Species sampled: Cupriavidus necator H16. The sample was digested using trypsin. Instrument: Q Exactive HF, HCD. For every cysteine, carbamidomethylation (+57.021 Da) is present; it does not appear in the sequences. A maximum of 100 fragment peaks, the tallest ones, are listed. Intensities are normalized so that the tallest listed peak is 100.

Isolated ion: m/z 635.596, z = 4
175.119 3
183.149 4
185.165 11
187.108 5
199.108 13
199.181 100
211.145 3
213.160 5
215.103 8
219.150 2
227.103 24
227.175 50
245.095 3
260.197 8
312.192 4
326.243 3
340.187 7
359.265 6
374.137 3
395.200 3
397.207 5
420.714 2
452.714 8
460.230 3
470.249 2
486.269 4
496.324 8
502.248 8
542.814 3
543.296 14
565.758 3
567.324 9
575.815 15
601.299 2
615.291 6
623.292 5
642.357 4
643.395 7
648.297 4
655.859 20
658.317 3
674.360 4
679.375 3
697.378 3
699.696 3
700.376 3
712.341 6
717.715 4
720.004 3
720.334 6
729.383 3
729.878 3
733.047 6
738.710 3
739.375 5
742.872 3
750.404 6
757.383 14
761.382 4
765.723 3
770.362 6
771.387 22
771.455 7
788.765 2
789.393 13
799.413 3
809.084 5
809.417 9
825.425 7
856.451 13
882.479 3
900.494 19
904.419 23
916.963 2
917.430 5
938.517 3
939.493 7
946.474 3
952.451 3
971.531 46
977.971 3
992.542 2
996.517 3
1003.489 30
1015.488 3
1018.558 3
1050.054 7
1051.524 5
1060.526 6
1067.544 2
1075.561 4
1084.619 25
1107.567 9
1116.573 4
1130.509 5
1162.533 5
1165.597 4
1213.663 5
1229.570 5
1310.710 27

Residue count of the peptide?
22 residues in total.

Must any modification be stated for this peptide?
Yes, the peptide carries deamidation on N5 and oxidation on M11.

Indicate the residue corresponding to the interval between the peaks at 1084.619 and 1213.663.
The peaks are 129.044 apart, matching glutamate (E) with residue mass 129.043.

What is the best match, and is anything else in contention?
LLVDN[Deamidated]GRLTVM[Oxidation]PEIAEQFHVLK
How sure: 95%
Other candidates: none found

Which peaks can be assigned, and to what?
[(199.181, "a2"), (227.175, "b2"), (971.531, "y8"), (1310.710, "y11"), (1084.619, "y9"), (227.103, "int(PE)"), (655.859, "y11++"), (900.494, "y7"), (199.108, "int(PE-CO)"), (185.165, "int(LV-CO)"), (1107.567, "y19++"), (496.324, "y4"), (215.103, "int(VD)"), (260.197, "y2"), (1050.054, "y18++"), (340.187, "int(PEI)"), (771.455, "y6"), (643.395, "y5"), (359.265, "y3"), (213.160, "int(LV)"), (1213.663, "y10"), (187.108, "int(VD-CO)"), (486.269, "y8++"), (1075.561, "y19-CH4SO++"), (700.376, "y18+++"), (542.814, "y9++"), (245.095, "int(M[Oxidation]P)"), (374.137, "int(M[Oxidation]PE)"), (326.243, "b3"), (697.378, "y12-CH4SO++"), (738.710, "y19+++"), (729.383, "y12++"), (882.479, "y7-H2O"), (992.542, "y17++")]

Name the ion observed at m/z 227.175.
m/z 227.175 corresponds to b2, i.e. the first 2 residues (LL), charge 1+.